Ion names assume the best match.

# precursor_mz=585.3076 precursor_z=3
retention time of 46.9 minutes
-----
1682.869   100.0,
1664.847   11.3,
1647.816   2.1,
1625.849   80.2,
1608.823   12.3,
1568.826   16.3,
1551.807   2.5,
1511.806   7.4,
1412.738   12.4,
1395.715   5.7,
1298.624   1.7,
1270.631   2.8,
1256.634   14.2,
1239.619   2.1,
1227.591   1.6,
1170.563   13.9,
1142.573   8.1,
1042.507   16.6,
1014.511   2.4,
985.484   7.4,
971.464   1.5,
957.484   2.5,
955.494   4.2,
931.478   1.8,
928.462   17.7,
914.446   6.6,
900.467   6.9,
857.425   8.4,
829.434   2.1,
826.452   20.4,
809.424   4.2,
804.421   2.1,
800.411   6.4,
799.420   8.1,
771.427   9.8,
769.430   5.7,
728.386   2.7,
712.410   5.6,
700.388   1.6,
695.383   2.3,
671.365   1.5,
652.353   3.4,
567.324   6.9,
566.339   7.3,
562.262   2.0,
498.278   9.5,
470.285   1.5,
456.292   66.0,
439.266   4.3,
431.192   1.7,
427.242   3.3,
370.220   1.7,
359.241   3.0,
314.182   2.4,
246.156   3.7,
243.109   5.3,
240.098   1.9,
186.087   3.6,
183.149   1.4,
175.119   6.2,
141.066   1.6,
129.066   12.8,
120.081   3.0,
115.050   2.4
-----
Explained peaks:
y1	175.119
y2	246.156
y3	359.241
y4	456.292
y6	712.410
y7	769.430
y8	826.452
y9	955.494
y12	1256.634
y13	1412.738
y14	1511.806
y15	1568.826
y16	1625.849
y17	1682.869
b2	129.066
b3	186.087
b4	243.109
b6	498.278
b8	652.353
b9	799.420
b10	928.462
b11	985.484
b12	1042.507
b13	1170.563
b14	1298.624
y4-NH3	439.266
y5-NH3	567.324
y6-NH3	695.383
y8-NH3	809.424
y12-NH3	1239.619
y13-NH3	1395.715
y15-NH3	1551.807
y16-NH3	1608.823
y16-H2O(2+)	804.421
y17-H2O	1664.847
a6	470.285
a9	771.427
a10	900.467
a11	957.484
a12	1014.511
a13	1142.573
a14	1270.631
internal-GG	115.050
internal-GGVR	370.220
internal-PGFE	431.192
imm(F)	120.081
Rank 1: AGGGVRPGFEGGQQPLAR
Probability: 99%
Formula: C75H120N26O23 | Explained intensity: 91% | Backbone bonds with an ion: 16 of 17 | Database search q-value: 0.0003 | Order taken from the database: P7-G8

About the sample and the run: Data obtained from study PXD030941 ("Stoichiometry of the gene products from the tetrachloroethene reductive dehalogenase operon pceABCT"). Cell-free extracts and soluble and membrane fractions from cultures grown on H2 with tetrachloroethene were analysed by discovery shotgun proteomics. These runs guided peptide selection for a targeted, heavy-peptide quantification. Digested with trypsin. Source instrument: Orbitrap Exploris 480.